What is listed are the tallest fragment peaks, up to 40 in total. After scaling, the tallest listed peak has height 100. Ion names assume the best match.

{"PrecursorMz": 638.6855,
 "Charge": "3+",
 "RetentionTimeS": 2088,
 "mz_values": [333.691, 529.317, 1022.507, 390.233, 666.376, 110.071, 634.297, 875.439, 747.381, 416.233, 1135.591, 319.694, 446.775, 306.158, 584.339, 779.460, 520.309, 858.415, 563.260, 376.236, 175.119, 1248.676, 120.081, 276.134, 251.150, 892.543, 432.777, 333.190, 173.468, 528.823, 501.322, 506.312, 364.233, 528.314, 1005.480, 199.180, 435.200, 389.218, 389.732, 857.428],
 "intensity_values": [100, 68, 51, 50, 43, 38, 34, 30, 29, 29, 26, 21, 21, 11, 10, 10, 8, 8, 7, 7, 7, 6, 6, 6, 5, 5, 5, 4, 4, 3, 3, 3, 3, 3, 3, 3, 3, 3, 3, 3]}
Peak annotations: 333.69 is b4^2+; 529.32 is b3; 1022.51 is y8; 390.23 is b5^2+; 666.38 is b4; 110.07 is immonium H; 634.30 is y5; 875.44 is y7; 747.38 is y6; 416.23 is b2; 1135.59 is y9; 446.78 is b6^2+; 306.16 is y2; 584.34 is b8^2+; 779.46 is b5; 520.31 is b7^2+; 858.42 is y7-NH3; 563.26 is y4; 175.12 is y1; 1248.68 is y10; 120.08 is immonium F; 276.13 is internal FQ; 251.15 is internal LH; 892.54 is b6; 501.32 is a3; 364.23 is internal LHL; 1005.48 is y8-NH3; 435.20 is y3; 389.22 is internal LFQ; 857.43 is y7-H2O
Ranked matches:
1. [+229.1629]-ADLHLLFQIAQEMR | confident, 99%
Mods: a TMT 6/10/11-plex tag on the N-terminus | Molecular formula: C83[13C]4H141N22[15N]O23S | Matched intensity: 92% | Organism: Chaetomium thermophilum | Residues the ladder does not order: A1-D2

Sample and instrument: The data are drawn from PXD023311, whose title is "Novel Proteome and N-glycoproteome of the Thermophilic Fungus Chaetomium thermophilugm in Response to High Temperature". Source species: Thermochaetoides thermophila. Conditions of this sample: strain: CGMCC 3.17990; material: mycelium; medium: CCM medium; time: 3 days growth; temperature: 30, 50 and 55 °C mixed in one TMT set; fraction: 18. Proteins were cut into peptides with trypsin. Acquisition: HCD on Q Exactive Plus.